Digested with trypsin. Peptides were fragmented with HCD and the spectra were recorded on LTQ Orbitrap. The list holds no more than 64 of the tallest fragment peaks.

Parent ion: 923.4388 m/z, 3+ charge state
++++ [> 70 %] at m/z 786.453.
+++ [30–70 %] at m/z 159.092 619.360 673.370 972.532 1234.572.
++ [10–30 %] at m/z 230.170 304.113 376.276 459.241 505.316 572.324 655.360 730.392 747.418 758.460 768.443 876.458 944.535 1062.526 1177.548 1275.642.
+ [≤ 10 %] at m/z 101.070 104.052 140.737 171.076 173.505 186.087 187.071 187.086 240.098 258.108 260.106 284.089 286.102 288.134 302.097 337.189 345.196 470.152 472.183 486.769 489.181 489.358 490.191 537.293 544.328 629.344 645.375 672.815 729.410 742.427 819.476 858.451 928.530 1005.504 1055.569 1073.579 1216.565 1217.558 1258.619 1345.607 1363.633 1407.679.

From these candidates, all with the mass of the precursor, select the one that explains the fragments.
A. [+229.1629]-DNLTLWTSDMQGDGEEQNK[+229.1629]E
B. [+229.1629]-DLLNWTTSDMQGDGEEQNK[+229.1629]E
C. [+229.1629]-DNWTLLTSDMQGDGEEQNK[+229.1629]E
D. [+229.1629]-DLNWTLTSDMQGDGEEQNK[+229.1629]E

The answer is A, [+229.1629]-DNLTLWTSDMQGDGEEQNK[+229.1629]E. Looking at matched b and y ions, we get 16 for A, 12 for B, 13 for C and 13 for D.

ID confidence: high, 99%
Assignments: Q immonium = 101.07 | M immonium = 104.05 | W immonium = 159.09 | QG internal = 186.09 | GE internal = 187.07 | intact tag = 230.17 | EQ-H2O internal = 240.10 | EQ internal = 258.11 | MQ internal = 260.11 | DGE-H2O internal = 284.09 | TSD-H2O internal = 286.10 | WT internal = 288.13 | DGE internal = 302.10 | TSD internal = 304.11 | b1 = 345.20 | b2 = 459.24 | WTSD internal = 490.19 | y2 = 505.32 | a3 = 544.33 | b3 = 572.32 | y3 = 619.36 | a4 = 645.38 | b4-H2O = 655.36 | y10-H2O^2 = 672.82 | b4 = 673.37 | y4-H2O = 729.41 | y4-NH3 = 730.39 | y4 = 747.42 | a5 = 758.46 | b5-H2O = 768.44 | b5 = 786.45 | y5-H2O = 858.45 | y5 = 876.46 | a6 = 944.54 | b6 = 972.53 | y6 = 1005.50 | b7-H2O = 1055.57 | y7 = 1062.53 | b7 = 1073.58 | y8 = 1177.55 | y9-H2O = 1216.57 | y9-H2O iso1 = 1217.56 | y9 = 1234.57 | b9-NH3 = 1258.62 | b9 = 1275.64 | y10-NH3 = 1345.61